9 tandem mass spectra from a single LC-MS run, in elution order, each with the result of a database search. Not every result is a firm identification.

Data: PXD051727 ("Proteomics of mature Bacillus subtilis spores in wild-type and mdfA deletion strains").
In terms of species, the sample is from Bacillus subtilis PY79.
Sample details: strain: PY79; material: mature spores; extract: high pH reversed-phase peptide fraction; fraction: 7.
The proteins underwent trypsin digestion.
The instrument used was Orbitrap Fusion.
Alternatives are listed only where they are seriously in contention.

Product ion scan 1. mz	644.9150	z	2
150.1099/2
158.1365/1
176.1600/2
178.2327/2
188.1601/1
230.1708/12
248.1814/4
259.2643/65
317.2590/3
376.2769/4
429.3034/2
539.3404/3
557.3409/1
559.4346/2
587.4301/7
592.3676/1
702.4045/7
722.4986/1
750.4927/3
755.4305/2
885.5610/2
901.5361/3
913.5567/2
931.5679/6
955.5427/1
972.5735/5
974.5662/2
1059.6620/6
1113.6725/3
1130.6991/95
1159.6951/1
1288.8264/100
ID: no confident match

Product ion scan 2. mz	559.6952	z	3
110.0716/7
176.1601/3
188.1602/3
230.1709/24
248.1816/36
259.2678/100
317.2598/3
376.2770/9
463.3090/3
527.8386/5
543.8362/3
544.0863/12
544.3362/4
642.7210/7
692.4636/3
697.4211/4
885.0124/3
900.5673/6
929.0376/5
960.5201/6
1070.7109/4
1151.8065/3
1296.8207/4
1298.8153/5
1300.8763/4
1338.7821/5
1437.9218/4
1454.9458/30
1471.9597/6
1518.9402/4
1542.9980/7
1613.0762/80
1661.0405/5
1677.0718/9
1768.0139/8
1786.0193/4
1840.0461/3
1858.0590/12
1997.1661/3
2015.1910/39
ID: (tmt)-M(ox)LQQVVK(tmt)K(tmt)
Chance of being right: 0.25
Explained peaks: 376.2770 = y1, 1300.8763 = y7, 1677.0718 = p, 230.1709 = intact tag

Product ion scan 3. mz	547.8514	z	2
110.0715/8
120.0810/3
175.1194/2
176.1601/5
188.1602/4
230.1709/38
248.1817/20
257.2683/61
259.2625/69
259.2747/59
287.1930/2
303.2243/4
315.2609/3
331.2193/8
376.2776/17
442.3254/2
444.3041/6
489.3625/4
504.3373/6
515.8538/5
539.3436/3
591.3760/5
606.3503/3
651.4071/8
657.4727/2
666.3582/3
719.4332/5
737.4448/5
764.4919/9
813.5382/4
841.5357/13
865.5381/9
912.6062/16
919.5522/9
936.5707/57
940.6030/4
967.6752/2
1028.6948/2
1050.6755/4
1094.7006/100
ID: (tmt)-APGPVLRR
Chance of being right: 0.25
Explained peaks: 175.1194 = y1, 331.2193 = y2, 444.3041 = y3, 651.4071 = b5, 764.4919 = b6, 539.3436 = p-NH3++, 1094.7006 = p, 230.1709 = intact tag

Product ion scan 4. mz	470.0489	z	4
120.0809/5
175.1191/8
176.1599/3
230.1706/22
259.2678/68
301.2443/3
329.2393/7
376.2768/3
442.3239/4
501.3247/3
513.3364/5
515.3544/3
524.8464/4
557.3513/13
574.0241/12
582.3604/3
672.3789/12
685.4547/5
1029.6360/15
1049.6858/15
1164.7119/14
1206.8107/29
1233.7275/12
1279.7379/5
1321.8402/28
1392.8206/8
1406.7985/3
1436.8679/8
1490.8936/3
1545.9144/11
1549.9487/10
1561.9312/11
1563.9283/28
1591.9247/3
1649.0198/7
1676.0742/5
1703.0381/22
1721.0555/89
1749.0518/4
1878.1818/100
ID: (tmt)-VLNDK(tmt)FGIK(tmt)R
Chance of being right: 0.55
Explained peaks: 175.1191 = y1, 1206.8107 = y6, 1321.8402 = y7, 329.2393 = b1, 442.3239 = b2, 515.3544 = y2-NH3, 685.4547 = y4-NH3, 301.2443 = a1, 120.0809 = Imm-F, 230.1706 = intact tag

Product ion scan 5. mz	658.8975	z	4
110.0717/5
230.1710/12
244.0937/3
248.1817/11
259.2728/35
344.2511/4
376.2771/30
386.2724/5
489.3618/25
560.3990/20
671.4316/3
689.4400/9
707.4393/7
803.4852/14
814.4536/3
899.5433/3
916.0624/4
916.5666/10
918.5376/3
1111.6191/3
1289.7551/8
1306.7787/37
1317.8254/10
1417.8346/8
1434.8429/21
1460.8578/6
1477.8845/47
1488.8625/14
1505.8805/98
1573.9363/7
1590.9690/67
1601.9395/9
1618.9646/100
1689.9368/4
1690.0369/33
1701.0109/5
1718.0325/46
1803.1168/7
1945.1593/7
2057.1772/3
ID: unassigned

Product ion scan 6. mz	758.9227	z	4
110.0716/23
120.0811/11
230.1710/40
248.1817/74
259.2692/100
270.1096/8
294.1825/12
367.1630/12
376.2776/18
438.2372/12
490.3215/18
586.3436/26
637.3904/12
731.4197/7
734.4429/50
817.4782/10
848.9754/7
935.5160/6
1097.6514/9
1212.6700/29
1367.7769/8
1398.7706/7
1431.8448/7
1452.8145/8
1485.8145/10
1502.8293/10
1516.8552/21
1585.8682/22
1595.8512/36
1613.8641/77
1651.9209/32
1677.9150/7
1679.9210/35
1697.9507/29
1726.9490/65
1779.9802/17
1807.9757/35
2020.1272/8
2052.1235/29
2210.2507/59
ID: none found

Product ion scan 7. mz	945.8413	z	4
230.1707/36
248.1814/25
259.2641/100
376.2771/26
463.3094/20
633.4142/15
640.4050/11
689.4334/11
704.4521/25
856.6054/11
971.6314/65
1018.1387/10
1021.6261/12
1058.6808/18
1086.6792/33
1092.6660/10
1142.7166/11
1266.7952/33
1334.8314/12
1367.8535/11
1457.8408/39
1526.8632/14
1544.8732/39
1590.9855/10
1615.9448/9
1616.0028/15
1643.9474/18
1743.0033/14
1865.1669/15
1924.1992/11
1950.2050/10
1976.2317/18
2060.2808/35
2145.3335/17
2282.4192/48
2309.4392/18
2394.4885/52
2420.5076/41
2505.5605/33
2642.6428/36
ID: unassigned

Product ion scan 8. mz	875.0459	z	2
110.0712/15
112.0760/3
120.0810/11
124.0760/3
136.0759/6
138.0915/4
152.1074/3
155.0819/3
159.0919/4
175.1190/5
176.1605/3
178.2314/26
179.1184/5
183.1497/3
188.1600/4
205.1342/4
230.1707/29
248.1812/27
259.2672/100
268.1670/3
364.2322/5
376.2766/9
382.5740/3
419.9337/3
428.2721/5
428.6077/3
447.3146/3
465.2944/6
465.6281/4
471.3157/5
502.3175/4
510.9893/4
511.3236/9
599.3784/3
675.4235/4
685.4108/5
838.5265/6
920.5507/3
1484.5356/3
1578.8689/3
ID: none found

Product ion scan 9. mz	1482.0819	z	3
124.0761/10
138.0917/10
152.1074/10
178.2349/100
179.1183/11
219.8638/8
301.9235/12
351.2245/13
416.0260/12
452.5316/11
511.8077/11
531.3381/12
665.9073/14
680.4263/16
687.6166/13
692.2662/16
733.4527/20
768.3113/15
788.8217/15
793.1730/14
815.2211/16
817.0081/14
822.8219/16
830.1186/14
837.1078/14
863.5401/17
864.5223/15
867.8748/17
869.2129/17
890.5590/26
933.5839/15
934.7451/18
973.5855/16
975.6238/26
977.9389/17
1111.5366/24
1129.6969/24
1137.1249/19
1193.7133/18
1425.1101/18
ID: no peptide assigned